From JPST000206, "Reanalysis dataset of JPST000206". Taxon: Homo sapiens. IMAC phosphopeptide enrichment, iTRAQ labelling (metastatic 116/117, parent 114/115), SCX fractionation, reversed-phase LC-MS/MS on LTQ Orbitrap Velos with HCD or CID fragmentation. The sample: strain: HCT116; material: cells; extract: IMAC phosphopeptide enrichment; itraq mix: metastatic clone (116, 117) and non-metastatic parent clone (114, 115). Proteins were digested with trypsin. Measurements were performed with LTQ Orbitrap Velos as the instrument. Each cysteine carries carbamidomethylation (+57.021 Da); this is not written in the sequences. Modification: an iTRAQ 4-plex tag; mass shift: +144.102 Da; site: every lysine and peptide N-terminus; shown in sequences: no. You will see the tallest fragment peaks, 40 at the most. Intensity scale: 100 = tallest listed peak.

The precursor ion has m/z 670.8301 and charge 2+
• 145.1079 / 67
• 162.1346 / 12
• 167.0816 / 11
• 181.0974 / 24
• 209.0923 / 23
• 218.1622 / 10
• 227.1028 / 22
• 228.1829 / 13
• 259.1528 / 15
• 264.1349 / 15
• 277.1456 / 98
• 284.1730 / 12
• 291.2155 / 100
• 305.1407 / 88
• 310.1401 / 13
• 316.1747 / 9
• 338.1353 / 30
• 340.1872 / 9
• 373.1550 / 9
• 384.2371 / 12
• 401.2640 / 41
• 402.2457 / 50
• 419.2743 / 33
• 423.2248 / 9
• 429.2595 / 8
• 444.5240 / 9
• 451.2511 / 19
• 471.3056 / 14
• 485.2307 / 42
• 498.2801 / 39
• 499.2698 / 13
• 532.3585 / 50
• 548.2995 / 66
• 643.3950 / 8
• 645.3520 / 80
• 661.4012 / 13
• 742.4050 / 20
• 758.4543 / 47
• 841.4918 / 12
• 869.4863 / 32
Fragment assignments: 291.2155: y1 | 277.1456: a1 | 305.1407: b1 | 145.1079: cleaved tag | 532.3585: y3 | 402.2457: y2-NH3 | 758.4543: y5 | 485.2307: b3-H3PO4 | 401.2640: y2-H2O | 419.2743: y2 | 209.0923: internal PE-H2O | 227.1028: internal PE | 661.4012: y4 | 841.4918: y6-H3PO4 | 340.1872: internal PEI | 643.3950: y4-H2O
Suggested sequence: CPT(+79.97)PEIQK
Estimated confidence: 99%
Calculated mass: 1339.6451 Da
Precursor mass error: +0.4 ppm
Bonds covered: 6 of 7
Species: Homo sapiens
Residues the ladder does not order: P2-T3